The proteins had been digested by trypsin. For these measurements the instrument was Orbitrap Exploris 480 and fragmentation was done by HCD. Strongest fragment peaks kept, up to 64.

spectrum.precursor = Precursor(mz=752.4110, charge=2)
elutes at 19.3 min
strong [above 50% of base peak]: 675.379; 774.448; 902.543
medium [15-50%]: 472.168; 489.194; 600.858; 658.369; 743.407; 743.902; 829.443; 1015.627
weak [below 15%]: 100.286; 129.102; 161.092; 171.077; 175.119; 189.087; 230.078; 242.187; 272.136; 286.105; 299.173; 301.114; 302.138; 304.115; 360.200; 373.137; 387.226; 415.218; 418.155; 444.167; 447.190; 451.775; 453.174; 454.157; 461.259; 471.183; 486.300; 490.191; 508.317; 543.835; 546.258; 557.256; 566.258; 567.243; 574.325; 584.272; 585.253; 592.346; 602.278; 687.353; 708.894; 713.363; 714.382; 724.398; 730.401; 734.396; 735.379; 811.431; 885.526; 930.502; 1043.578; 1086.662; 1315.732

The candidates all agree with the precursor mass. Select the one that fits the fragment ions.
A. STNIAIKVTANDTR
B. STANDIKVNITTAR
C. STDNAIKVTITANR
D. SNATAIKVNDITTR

The answer is C. Matched b and y ion counts: 5 for A, 15 for B, 22 for C and 2 for D.

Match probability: 0.99
Labelled peaks: 161.092 (a2), 171.077 (b2-H2O), 175.119 (y1), 189.087 (b2), 230.078 (internal DN), 242.187 (internal IK), 272.136 (y2-NH3), 286.105 (b3-H2O), 299.173 (internal NAI), 301.114 (internal DNA), 304.115 (b3), 360.200 (y3), 387.226 (internal TITA), 418.155 (b4), 451.775 (y8 2+), 471.183 (b5-H2O), 472.168 (b5-NH3), 489.194 (b5), 508.317 (y9 2+), 543.835 (y10 2+), 574.325 (y5), 584.272 (b6-H2O), 585.253 (b6-NH3), 592.346 (y11-NH3 2+), 600.858 (y11 2+), 602.278 (b6), 658.369 (y12 2+), 675.379 (y6), 708.894 (y13 2+), 743.407 (parent-H2O 2+), 743.902 (parent-NH3 2+), 774.448 (y7), 811.431 (b8-H2O), 829.443 (b8), 902.543 (y8), 1015.627 (y9), 1043.578 (b10), 1086.662 (y10), 1315.732 (y12)